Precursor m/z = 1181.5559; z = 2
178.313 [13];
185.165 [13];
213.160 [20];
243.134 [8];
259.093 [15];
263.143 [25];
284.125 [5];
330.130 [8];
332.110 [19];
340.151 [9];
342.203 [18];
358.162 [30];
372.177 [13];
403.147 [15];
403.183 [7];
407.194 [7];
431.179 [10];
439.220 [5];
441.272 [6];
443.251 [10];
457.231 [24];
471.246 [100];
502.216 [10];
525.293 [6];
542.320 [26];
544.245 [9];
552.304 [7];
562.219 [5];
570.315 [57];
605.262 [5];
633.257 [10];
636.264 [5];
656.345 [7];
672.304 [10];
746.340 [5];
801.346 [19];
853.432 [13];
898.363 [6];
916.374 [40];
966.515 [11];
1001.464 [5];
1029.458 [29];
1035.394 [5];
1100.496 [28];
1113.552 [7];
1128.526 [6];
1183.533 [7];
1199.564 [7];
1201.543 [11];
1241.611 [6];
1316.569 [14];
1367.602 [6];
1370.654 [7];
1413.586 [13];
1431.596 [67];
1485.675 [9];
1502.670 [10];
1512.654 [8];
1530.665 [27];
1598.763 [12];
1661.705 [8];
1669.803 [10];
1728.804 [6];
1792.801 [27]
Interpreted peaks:
mz,ion
263.143,y2 +ML
1792.801,y16
213.160,b2 +VI
342.203,b3 +E
471.246,b4 +E
570.315,b5 +V
853.432,b8 +PGE
966.515,b9 +L
1113.552,b10 +M[+15.9949]
1241.611,b11 +Q
1370.654,b12 +E
1485.675,b13 +D
1598.763,b14 +L
1669.803,b15 +A
746.340,y7-H2O
1728.804,y16-CH4SO
552.304,b5-H2O
185.165,a2
443.251,a4
542.320,a5
284.125,PGE internal
330.130,DDV internal
332.110,TDD internal
340.151,EEV-H2O internal
358.162,EEV internal
372.177,IEE internal
403.147,ATDD internal
431.179,TDDV internal
544.245,PGELM[+15.9949] internal
672.304,PGELM[+15.9949]Q internal
Rank 1: VIEEVPGELM[+15.9949]QEDLATDDVML
Match confidence: high
Modifications: oxidation on M10; Monoisotopic mass: 2361.0967 Da; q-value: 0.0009

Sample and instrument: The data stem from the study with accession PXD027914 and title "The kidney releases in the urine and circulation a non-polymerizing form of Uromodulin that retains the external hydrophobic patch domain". Organism: Homo sapiens. The sample: method: Orbitrap Fusion Lumos, chymotrypsin digest, EThcD. Proteolytic enzyme: chymotrypsin. Fragmentation technique: HCD.